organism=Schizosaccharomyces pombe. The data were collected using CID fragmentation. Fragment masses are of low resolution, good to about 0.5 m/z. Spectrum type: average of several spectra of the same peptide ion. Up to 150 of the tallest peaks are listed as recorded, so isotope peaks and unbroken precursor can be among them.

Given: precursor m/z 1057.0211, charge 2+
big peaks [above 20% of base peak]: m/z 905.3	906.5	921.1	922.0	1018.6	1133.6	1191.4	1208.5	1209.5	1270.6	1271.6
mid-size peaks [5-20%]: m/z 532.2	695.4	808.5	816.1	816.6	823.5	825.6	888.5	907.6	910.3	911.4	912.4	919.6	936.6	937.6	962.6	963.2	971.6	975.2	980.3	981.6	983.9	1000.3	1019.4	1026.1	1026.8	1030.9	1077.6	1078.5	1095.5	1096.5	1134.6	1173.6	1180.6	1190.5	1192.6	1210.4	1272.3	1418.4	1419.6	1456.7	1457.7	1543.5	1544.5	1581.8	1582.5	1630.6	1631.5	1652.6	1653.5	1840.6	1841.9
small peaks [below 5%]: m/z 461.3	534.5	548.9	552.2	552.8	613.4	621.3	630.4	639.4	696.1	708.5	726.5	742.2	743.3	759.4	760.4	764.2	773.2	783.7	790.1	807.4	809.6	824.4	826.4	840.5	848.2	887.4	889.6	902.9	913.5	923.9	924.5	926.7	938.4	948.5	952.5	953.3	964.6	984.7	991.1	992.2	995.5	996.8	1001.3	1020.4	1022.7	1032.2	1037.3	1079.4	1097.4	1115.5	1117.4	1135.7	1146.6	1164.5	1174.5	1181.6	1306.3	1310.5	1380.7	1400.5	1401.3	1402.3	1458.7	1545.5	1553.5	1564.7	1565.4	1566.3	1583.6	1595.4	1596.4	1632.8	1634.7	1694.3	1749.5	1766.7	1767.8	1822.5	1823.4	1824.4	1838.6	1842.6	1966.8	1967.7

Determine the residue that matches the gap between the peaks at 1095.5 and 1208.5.
Measured gap 113.0 versus residue mass 113.1: a match to leucine or isoleucine (L/I).

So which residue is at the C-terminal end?
Lysine [K].

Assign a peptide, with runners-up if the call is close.
1. NGTPISSWHDIPLYANAEK 99%

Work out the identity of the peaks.
461.3 (y4) | 532.2 (y5) | 552.2 (b6-H2O) | 639.4 (b7-H2O) | 695.4 (y6) | 808.5 (y7) | 809.6 (y7 M+1) | 816.1 (y14^2+) | 887.4 (y8-H2O) | 888.5 (y8-NH3) | 889.6 (y8-NH3 M+1) | 905.3 (y8) | 921.1 (y16^2+) | 962.6 (y17-H2O^2+ or b9-H2O) | 971.6 (y17^2+) | 980.3 (b9) | 1000.3 (y18^2+) | 1018.6 (y9) | 1019.4 (y9 M+1) | 1078.5 (b10-NH3) | 1079.4 (b10-NH3 M+1) | 1095.5 (b10) | 1096.5 (b10 M+1) | 1115.5 (y10-H2O) | 1133.6 (y10) | 1134.6 (y10 M+1) | 1190.5 (b11-H2O) | 1191.4 (b11-NH3) | 1192.6 (b11-NH3 M+1) | 1208.5 (b11) | 1209.5 (b11 M+1) | 1270.6 (y11) | 1271.6 (y11 M+1) | 1456.7 (y12) | 1457.7 (y12 M+1) | 1543.5 (y13) | 1544.5 (y13 M+1) | 1564.7 (b14-NH3) | 1581.8 (b14) | 1630.6 (y14) | 1631.5 (y14 M+1) | 1634.7 (b15-H2O) | 1766.7 (b16) | 1767.8 (b16 M+1) | 1840.6 (y16) | 1966.8 (b18) | 1967.7 (b18 M+1)